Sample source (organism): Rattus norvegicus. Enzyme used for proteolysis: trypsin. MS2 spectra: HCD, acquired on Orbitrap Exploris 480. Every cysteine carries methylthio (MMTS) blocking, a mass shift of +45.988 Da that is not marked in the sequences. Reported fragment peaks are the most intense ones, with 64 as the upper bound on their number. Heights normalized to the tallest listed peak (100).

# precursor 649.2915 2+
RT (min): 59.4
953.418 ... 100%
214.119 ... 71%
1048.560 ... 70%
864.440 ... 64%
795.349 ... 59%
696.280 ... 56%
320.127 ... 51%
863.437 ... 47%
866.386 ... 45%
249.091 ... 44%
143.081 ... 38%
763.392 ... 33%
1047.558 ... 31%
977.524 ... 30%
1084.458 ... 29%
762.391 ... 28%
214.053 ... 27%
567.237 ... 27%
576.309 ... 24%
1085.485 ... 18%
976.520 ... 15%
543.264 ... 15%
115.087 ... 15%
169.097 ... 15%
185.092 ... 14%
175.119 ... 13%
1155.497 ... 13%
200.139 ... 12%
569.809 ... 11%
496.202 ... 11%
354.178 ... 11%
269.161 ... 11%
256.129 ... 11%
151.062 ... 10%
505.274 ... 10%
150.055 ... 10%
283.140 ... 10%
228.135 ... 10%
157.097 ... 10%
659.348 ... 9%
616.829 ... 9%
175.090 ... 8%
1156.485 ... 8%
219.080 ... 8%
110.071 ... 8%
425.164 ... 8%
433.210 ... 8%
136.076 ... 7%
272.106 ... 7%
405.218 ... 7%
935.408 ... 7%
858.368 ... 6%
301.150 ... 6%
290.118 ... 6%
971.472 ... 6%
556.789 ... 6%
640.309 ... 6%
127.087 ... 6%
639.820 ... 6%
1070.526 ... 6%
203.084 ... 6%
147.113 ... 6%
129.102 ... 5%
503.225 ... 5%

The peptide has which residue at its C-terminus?
That is arginine (R).

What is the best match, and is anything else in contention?
#1 AAAMSAVEAATCR (99%)

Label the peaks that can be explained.
115.09 = a2 | 143.08 = b2 | 175.12 = y1 | 214.12 = b3 | 272.11 = AMS-18 internal | 290.12 = AMS internal | 425.16 = y3 | 496.20 = y4 | 503.23 = b6 | 567.24 = y5 | 696.28 = y6 | 795.35 = y7 | 866.39 = y8 | 935.41 = y9-18 | 953.42 = y9 | 1084.46 = y10 | 1155.50 = y11
Further peaks fit a co-eluting peptide: TM[+15.9949]ALTWASSGVR/2 at m/z 648.33, with 249.09 = b2 | 320.13 = b3 | 433.21 = b4 | 505.27 = y5 | 576.31 = y6 | 762.39 = y7 | 863.44 = y8 | 976.52 = y9 | 1047.56 = y10